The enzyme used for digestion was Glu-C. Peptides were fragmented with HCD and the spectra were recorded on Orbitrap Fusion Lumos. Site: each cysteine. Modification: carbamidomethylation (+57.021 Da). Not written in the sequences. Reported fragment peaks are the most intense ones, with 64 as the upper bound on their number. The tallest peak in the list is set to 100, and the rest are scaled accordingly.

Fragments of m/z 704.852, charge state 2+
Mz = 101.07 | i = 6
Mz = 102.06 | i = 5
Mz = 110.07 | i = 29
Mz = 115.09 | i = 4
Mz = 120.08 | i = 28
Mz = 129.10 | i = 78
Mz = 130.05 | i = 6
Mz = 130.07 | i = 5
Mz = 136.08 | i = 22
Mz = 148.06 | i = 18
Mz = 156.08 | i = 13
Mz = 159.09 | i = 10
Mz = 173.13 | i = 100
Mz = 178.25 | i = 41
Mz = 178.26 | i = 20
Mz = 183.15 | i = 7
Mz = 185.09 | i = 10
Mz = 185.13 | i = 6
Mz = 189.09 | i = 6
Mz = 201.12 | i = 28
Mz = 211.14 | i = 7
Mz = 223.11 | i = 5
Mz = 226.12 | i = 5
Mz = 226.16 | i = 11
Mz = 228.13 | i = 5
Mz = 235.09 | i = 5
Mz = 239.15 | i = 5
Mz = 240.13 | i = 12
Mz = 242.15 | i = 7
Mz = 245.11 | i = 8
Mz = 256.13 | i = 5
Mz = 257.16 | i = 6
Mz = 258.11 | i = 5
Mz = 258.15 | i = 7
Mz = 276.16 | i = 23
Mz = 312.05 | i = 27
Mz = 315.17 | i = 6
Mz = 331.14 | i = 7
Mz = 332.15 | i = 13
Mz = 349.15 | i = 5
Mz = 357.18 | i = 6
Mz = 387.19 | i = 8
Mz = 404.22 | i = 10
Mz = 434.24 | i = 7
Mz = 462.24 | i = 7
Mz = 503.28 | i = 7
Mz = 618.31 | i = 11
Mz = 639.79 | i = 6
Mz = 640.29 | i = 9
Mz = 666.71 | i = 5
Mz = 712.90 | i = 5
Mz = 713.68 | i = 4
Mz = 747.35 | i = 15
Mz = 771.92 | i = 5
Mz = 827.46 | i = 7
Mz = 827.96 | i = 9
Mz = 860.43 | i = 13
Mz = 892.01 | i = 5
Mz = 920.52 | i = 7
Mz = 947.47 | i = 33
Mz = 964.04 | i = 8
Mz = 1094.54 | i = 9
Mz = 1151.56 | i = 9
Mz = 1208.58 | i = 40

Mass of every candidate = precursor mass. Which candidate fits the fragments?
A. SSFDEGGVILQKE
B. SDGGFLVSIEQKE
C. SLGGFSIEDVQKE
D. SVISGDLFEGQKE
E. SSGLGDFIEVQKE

Option: C; peptide: SLGGFSIEDVQKE.

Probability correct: 99%
Explained peaks: {"a2": 173.13, "y11": 1208.58, "y8": 947.47, "immonium F": 120.08, "b2": 201.12, "y2": 276.16, "y1": 148.06, "y6": 747.35, "y7": 860.43, "b3-H2O": 240.13, "y5": 618.31, "y3": 404.22, "y9": 1094.54, "y10": 1151.56, "y3-NH3": 387.19, "b3": 258.15, "a5": 434.24, "b5": 462.24, "y4": 503.28, "b4": 315.17, "internal QK": 257.16, "immonium Q": 101.07, "y1-H2O": 130.05, "internal VQ": 228.13, "immonium E": 102.06, "internal GGFS": 349.15}